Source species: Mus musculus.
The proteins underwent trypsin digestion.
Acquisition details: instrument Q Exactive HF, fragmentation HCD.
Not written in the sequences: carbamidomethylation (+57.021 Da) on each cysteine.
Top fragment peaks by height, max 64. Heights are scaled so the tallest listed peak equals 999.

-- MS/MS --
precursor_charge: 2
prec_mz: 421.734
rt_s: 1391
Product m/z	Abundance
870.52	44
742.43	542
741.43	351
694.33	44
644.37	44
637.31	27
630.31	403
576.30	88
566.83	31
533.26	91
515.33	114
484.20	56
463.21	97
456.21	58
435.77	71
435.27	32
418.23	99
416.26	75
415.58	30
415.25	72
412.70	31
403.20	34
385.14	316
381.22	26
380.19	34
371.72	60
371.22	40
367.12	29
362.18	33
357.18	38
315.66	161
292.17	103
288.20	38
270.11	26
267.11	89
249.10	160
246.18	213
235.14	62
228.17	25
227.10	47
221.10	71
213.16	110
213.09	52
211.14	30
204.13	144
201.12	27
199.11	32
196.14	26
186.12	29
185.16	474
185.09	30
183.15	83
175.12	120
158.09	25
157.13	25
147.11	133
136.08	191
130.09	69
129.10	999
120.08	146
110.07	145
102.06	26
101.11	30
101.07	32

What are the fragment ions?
{"y1": 147.11, "y2": 246.18, "y4": 418.23, "y5": 533.26, "y6": 630.31, "y6++": 315.66, "b2": 213.16, "y1-H2O": 129.10, "y1-NH3": 130.09, "y2-H2O": 228.17, "a2": 185.16, "int PDG": 270.11, "int PDGD": 385.14, "int PDGDV": 484.20, "imm. K": 101.11}

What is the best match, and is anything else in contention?
LVPDGDVK (confidence 0.98)